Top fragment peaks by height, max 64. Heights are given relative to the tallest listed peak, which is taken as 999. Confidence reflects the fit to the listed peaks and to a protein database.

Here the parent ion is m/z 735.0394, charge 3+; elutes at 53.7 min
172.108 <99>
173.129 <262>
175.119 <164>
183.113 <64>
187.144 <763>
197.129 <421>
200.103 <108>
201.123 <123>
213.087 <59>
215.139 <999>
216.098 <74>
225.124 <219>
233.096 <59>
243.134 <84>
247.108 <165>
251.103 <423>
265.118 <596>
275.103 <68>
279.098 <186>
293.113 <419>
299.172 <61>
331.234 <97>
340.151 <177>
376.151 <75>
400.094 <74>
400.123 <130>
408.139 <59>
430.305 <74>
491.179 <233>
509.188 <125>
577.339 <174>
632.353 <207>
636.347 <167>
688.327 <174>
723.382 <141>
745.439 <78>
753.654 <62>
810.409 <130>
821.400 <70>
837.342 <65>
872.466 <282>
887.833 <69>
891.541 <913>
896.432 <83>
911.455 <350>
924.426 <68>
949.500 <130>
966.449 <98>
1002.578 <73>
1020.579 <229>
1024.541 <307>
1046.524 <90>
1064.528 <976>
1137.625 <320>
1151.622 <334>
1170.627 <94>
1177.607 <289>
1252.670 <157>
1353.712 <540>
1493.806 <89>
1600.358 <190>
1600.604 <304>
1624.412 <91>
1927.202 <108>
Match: EIDYETVTTMEPQHVVAIK - 90%
Elemental formula: C97H155N23O33S; Theoretical neutral mass: 2202.0878 Da; Precursor mass error: +3.9 ppm; Explained intensity: 31%; Cleavages seen: 8 of 18; Taxon: Schistosoma mansoni; Neutral mass: 2202.096 Da; Stretches of unproven order: E1-I2, D3-V7, P12-V15, A17-K19
Identified fragments:
| m/z | ion |
|---|---|
| 215.139 | a2 |
| 225.124 | b2-H2O |
| 243.134 | b2 |
| 331.234 | y3 |
| 340.151 | b3-H2O |
| 408.139 | int(DYE) |
| 430.305 | y4 |
| 509.188 | int(DYET) |
| 632.353 | int(PQHVVA) |
| 891.541 | y8 |
| 1002.578 | y9-H2O |
| 1020.579 | y9 |
| 1151.622 | y10 |
| 1252.670 | y11 |
| 1353.712 | y12 |
Further peaks fit a co-eluting peptide: TLTNLEEHEILTSSGLYQR (3+, m/z 735.38): y1 175.119, y5 636.347, y6 723.382, y7 810.409, y8 911.455, y9 1024.541, y10 1137.625

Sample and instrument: Organism of origin: Schistosoma mansoni. Proteins were cut into peptides with trypsin.